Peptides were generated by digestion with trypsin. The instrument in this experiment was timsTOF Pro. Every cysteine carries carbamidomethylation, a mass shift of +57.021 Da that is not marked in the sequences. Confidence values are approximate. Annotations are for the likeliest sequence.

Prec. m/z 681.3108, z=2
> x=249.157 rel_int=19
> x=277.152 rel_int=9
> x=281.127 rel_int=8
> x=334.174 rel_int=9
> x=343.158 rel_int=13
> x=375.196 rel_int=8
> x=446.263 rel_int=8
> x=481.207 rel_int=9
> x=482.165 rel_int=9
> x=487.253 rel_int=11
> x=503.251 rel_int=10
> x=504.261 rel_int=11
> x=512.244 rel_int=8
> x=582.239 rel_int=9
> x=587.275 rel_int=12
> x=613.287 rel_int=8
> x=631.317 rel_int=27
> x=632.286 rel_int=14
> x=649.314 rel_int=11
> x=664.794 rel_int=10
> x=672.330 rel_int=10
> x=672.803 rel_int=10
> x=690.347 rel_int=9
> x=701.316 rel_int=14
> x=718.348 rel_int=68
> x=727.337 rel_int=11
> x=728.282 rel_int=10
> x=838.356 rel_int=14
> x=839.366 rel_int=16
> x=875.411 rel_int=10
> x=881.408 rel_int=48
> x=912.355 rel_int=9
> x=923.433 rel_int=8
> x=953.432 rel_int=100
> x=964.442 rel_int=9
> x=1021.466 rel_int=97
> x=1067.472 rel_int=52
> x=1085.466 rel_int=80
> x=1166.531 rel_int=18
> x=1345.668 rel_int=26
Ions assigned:
375.20: y3
503.25: y4
631.32: y5
718.35: y6
881.41: y7
1085.47: y9
277.15: b2
334.17: b3
481.21: b4
701.32: y6-NH3
964.44: y8-CH4SO
1021.47: y9-CH4SO
1067.47: y9-H2O
249.16: a2
672.80: precursor-NH3++
Leading candidate: YIGM[+15.9949]YSQQAER (firm, 99%)
Modifications: oxidation on M4
Molecular formula: C58H88N16O20S
Theoretical neutral mass: 1360.6082 Da
Cleavages seen: 7 of 10
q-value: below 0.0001
Protein: Prominin 2 (LOC115194040, A0A674C9C0)
Protein positions: 413-423
Measured neutral mass: 1360.607 Da